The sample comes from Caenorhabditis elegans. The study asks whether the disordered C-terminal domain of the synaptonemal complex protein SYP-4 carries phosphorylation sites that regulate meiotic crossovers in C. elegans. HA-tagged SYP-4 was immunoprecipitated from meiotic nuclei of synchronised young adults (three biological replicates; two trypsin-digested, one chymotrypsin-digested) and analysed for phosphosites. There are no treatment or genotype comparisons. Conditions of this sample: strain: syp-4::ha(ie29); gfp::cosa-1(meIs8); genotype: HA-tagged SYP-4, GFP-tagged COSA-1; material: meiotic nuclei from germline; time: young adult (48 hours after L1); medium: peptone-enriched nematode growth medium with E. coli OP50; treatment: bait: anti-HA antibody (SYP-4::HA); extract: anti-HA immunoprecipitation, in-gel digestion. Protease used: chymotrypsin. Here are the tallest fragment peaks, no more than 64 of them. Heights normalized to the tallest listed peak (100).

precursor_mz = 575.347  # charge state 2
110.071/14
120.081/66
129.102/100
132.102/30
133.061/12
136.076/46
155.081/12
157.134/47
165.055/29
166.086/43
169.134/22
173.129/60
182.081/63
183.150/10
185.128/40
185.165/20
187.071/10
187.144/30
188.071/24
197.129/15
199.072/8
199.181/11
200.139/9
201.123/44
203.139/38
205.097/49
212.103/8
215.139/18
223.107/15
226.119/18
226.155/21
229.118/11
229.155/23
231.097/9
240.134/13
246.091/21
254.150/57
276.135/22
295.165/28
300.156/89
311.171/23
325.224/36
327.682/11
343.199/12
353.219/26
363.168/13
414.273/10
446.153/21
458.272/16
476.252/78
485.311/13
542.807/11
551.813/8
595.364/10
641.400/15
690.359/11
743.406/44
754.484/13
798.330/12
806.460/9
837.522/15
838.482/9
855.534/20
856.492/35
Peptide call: KLDKGVITLY, 0.90
Chemical formula: C54H92N12O15; Calculated monoisotopic mass: 1148.6805 Da; Cleavages seen: 5 of 9; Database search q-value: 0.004; Protein match: Ribosome assembly factor mrt4 (CELE_F10E7.5, Q19302); Measured neutral mass: 1148.679 Da
Ion assignments:
ion	m/z
y1	182.081
y2	295.165
b4	485.311
b6	641.400
b7	754.484
b8	855.534
b8-H2O	837.522
imm. Y	136.076